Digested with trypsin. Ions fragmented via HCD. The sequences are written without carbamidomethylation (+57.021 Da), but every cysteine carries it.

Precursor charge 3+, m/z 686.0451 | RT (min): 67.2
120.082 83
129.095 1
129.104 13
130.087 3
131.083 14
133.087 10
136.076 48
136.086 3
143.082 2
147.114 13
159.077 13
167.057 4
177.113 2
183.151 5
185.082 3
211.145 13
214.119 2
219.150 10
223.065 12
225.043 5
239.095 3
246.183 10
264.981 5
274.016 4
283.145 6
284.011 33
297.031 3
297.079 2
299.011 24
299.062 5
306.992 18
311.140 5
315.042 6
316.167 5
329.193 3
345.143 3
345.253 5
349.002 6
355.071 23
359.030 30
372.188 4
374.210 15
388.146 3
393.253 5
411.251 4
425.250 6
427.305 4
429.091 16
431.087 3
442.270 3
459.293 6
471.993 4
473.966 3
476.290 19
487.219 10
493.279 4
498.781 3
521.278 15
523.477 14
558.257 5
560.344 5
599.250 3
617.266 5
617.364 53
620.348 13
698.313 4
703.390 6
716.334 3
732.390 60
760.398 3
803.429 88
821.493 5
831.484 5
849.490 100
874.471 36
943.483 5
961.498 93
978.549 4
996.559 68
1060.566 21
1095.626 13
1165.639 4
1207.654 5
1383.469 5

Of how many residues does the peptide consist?
19 residues long.

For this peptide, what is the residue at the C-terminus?
Lysine, written K.

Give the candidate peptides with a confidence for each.
KFSLPLYFVSAADGTNVVK
Match probability: 99%

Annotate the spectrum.
b7 (849.490) | y10 (961.498) | y8 (803.429) | immonium F (120.082) | b8 (996.559) | y7 (732.390) | y6 (617.364) | immonium Y (136.076) | y9 (874.471) | y11 (1060.566) | b4 (476.290) | int. PLY (374.210) | int. PLYF (521.278) | int. SA-28 (131.083) | y1-18 (129.104) | int. PLYFV (620.348) | y1 (147.114) | b9 (1095.626) | int. SA (159.077) | int. LP (211.145) | y2 (246.183) | y4 (459.293) | b7^2 (425.250) | int. YF-28 (283.145) | a7 (821.493) | int. YF (311.140) | y10-18 (943.483) | y3 (345.253) | int. LP-28 (183.151) | y5 (560.344) | y12 (1207.654) | b7-18 (831.484) | int. GTNV (372.188) | b10-17 (1165.639) | b8-18 (978.549) | int. DGTN (388.146) | int. SAAD (345.143) | b8^2 (498.781) | y4-17 (442.270) | y1-17 (130.087) | int. NV (214.119) | int. AA (143.082)

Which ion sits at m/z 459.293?
The ion observed at m/z 459.293 is y4. It represents the last 4 residues (NVVK), charge 1+.

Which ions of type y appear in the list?
y1, y2, y3, y4, y5, y6, y7, y8, y9, y10, y11 and y12.

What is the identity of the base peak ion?
What appears at m/z 849.490 is b7, namely the first 7 residues (KFSLPLY), charge 1+.